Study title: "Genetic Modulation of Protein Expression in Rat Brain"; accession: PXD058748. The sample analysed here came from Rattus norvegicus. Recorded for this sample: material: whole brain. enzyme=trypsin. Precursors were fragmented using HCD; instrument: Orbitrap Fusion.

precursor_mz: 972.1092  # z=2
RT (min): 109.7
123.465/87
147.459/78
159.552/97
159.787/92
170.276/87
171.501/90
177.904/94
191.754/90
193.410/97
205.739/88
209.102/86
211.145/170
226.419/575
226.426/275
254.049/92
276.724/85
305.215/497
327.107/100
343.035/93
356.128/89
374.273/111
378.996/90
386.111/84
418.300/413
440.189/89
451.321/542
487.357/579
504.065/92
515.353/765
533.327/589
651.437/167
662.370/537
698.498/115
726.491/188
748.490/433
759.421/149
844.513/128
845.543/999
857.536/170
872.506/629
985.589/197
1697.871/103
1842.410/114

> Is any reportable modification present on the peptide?
Modified: yes (a TMTpro tag on the N-terminus and a TMTpro tag on K12).

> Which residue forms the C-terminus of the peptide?
K (lysine).

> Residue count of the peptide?
12 residues in total.

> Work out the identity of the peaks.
{"451.321": "y1 +K[TMTpro]", "651.437": "y3 +SI", "748.490": "y4 +P", "845.543": "y5 +P", "418.300": "b1 +[TMTpro]-I", "533.327": "b2 +D", "662.370": "b3 +E", "759.421": "b4 +P", "872.506": "b5 +I", "985.589": "b6 +L", "844.513": "a5", "211.145": "int. PI", "305.215": "tag ion"}

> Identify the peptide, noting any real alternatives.
- [TMTpro]-IDEPILLPPSIK[TMTpro] | 0.99

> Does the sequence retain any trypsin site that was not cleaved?
No missed cleavages.

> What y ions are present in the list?
y1, y3, y4 and y5.

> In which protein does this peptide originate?
Protein phosphatase Mn(2+)-dependent 1K (Ppm1k, A6K136), residues 71 to 82.